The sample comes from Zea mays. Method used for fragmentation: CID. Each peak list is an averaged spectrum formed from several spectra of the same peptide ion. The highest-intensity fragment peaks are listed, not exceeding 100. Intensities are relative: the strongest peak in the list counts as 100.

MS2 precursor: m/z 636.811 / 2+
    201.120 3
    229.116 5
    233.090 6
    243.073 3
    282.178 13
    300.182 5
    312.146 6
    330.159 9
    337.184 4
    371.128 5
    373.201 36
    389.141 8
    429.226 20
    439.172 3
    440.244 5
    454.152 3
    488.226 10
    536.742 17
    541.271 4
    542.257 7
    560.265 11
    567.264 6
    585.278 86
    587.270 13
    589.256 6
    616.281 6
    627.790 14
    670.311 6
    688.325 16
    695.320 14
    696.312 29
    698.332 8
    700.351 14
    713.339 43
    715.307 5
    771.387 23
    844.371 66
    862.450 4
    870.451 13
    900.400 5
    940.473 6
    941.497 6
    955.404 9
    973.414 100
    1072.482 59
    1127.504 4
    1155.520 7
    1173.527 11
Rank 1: VTVEMQPDPEK (confidence 0.99)
PTMs: none | Order taken from the database: P9-K11
Peaks accounted for:
| m/z | ion |
|---|---|
| 201.120 | b2 |
| 229.116 | internal-VE |
| 282.178 | b3-H2O |
| 300.182 | b3 |
| 312.146 | internal-TVE-H2O |
| 330.159 | internal-TVE |
| 371.128 | internal-EMQ-H2O |
| 373.201 | y3 |
| 389.141 | internal-EMQ |
| 429.226 | b4 |
| 439.172 | internal-PDPE |
| 488.226 | y4 |
| 536.742 | y9++ |
| 542.257 | b5-H2O |
| 560.265 | b5 |
| 567.264 | y5-H2O |
| 585.278 | y5 |
| 587.270 | y10++ |
| 627.790 | precursor-H2O++ |
| 670.311 | b6-H2O |
| 688.325 | b6 |
| 695.320 | y6-H2O |
| 696.312 | y6-NH3 |
| 713.339 | y6 |
| 844.371 | y7 |
| 900.400 | b8 |
| 955.404 | y8-H2O |
| 973.414 | y8 |
| 1072.482 | y9 |
| 1155.520 | y10-H2O |
| 1173.527 | y10 |